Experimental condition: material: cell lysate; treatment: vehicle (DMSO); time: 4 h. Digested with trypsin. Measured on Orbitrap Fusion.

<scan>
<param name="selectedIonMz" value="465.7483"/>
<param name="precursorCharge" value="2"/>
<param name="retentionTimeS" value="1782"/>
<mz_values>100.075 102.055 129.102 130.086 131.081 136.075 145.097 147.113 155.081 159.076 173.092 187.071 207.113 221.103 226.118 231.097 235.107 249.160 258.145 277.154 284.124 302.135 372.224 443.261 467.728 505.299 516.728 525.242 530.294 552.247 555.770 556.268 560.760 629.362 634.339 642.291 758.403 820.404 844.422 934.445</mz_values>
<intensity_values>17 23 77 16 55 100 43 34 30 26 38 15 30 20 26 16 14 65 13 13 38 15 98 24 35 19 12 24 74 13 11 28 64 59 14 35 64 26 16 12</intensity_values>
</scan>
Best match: ATEVSAPQK
Confidence: firm, 99%
Modifications: none; Mass error: +0.3 ppm; Matched intensity: 57%; Source protein: Small ribosomal subunit protein uS12 (rpsL, A0A3E2VS61); Residues: 35-43; Neutral mass: 929.482 Da; Stretches of unproven order: A1-T2, P7-Q8
Explained peaks: 102.06 immonium E | 129.10 y1-H2O | 130.09 y1-NH3 | 131.08 internal SA-CO | 145.10 a2 | 147.11 y1 | 155.08 b2-H2O | 159.08 internal SA | 173.09 b2 | 226.12 internal PQ | 231.10 internal TE | 258.15 y2-NH3 | 284.12 b3-H2O | 302.14 b3 | 372.22 y3 | 443.26 y4 | 530.29 y5 | 629.36 y6 | 758.40 y7